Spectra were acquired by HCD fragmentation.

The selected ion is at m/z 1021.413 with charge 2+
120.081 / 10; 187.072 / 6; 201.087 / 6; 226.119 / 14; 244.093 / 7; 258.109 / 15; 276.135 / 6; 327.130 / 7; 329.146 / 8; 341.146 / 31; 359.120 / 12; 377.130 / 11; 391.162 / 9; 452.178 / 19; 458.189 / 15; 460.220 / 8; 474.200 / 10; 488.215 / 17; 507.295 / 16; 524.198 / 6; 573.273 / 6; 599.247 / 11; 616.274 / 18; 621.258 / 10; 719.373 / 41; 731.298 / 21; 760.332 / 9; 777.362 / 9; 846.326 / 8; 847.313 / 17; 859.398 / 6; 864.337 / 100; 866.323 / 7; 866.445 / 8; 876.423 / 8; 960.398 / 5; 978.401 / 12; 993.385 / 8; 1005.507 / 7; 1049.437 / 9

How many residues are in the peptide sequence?
It has 18 residues.

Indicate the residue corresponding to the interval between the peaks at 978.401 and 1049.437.
A difference of 71.036 is observed; it matches alanine (A), residue mass 71.037.

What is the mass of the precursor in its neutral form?
2040.811 Da [(m/z − 1.00728) × 2].

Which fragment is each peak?
m/z 377.130: y3 +QDD
m/z 524.198: y4 +F
m/z 864.337: y7 +PQD
m/z 993.385: y8 +E
m/z 187.072: b2 +DA
m/z 258.109: b3 +A
m/z 329.146: b4 +A
m/z 458.189: b5 +E
m/z 621.258: b6 +Y
m/z 978.401: b9 +DEL
m/z 1049.437: b10 +A
m/z 359.120: y3-18
m/z 846.326: y7-18
m/z 847.313: b8-18
m/z 960.398: b9-18
m/z 201.087: int(AE)
m/z 226.119: int(PQ)
m/z 244.093: int(QD)
m/z 276.135: int(FQ)
m/z 341.146: int(PQD)
m/z 391.162: int(QDF)
m/z 488.215: int(PQDF)
m/z 616.274: int(PQDFQ)
m/z 731.298: int(PQDFQD)
m/z 120.081: immonium F

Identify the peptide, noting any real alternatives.
DAAAEYDELAEPQDFQDD (0.99)

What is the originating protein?
Dynactin subunit 4 (DCTN4, Q9UJW0), residues 371 to 388.

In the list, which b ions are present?
b2, b3, b4, b5, b6, b9 and b10.